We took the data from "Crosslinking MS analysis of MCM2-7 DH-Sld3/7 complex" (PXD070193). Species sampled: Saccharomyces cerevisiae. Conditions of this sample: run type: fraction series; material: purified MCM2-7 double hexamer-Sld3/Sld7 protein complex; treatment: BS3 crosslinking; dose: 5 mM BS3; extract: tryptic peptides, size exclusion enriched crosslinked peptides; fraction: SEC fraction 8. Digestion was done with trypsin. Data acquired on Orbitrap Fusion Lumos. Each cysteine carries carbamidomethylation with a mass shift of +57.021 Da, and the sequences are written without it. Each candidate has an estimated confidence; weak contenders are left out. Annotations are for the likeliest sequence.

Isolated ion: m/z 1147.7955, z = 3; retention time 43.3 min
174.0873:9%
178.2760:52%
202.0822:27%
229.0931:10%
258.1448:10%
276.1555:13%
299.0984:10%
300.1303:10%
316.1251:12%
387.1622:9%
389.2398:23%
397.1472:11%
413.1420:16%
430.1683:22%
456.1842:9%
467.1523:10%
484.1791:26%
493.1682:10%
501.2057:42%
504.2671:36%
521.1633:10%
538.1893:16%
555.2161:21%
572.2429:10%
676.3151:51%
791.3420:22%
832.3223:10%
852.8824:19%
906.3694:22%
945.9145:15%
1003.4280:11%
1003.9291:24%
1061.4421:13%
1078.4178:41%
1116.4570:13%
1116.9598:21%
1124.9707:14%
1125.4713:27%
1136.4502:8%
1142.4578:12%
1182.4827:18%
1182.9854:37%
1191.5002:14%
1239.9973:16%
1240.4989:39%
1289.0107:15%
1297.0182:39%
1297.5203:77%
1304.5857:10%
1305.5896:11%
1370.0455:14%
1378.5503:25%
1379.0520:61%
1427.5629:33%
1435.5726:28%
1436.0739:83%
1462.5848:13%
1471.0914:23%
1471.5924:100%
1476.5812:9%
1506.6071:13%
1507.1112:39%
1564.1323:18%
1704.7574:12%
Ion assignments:
174.0873: a2
202.0822: b2
229.0931: int. NN
258.1448: y2-H2O
276.1555: y2
299.0984: b3-NH3
300.1303: int. NNA
316.1251: b3
387.1622: int. SNNA
389.2398: y3
413.1420: b4-NH3
430.1683: b4
484.1791: b5-NH3
501.2057: b5
504.2671: y4
555.2161: b6-NH3
572.2429: b6
676.3151: y6
791.3420: y7
832.3223: b8-NH3
852.8824: y15(2+)
906.3694: y8
945.9145: y17(2+)
1003.4280: y18(2+)
1003.9291: y18(2+) M+1
1078.4178: b10
1116.4570: y20-NH3(2+)
1116.9598: y20-NH3(2+) M+1
1124.9707: y20(2+)
1125.4713: y20(2+) M+1
1182.4827: b21(2+)
1182.9854: b21(2+) M+1
1191.5002: y11
1239.9973: y22(2+)
1240.4989: y22(2+) M+1
1297.0182: y23(2+)
1297.5203: y23(2+) M+1
1304.5857: y12
1305.5896: y12 M+1
1370.0455: y24-NH3(2+)
1378.5503: y24(2+)
1379.0520: y24(2+) M+1
1435.5726: y25(2+)
1436.0739: y25(2+) M+1
1462.5848: y26-NH3(2+)
1471.0914: y26(2+)
1506.6071: y27(2+)
1507.1112: y27(2+) M+1
1704.7574: y15
What it could be:
#1 NSNNAANYNDDQDDADERDLLGDDDGDDLEK	99%
Molecular formula: C134H201N41O66 | Calculated mass: 3440.3632 Da | Mass error: +0.4 ppm | Cleavages seen: 22 of 30 | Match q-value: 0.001 | Protein match: DNA replication licensing factor MCM3 (MCM3, P24279) | Position in protein: 49-79 | Order taken from the database: N1-S2, Q12-D13, A15-D16, E17-D19, G22-D23, G26-D27, E30-K31